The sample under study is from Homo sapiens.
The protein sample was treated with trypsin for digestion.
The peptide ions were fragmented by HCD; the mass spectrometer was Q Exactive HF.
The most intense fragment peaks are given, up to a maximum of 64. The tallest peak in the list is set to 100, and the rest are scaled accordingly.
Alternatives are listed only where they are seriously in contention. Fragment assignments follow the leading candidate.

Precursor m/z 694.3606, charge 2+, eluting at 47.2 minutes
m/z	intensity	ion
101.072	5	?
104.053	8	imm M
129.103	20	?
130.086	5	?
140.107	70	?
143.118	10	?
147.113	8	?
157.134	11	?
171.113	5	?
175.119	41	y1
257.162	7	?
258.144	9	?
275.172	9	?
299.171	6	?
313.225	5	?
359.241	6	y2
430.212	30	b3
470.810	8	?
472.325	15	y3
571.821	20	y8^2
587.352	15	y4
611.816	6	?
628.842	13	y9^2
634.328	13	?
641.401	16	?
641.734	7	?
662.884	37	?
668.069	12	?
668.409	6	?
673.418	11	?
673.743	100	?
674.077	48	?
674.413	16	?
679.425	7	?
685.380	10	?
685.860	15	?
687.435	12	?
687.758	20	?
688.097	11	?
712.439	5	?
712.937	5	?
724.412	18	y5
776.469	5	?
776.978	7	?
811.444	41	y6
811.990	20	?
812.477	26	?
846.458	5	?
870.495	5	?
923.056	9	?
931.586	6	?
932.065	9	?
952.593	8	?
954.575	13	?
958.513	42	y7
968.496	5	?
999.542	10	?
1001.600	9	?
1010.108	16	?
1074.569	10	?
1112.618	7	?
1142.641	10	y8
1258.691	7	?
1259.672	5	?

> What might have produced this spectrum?
1. MNK(prop)FSHDLK(prop)R 90%

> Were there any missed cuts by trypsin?
None.

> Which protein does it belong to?
DNA replication licensing factor MCM2 (MCM2, P49736), residues 888 to 897.

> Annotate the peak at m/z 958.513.
The peak at m/z 958.513 is the ion y7, which here means the last 7 residues (FSHDLKR), charge 1+.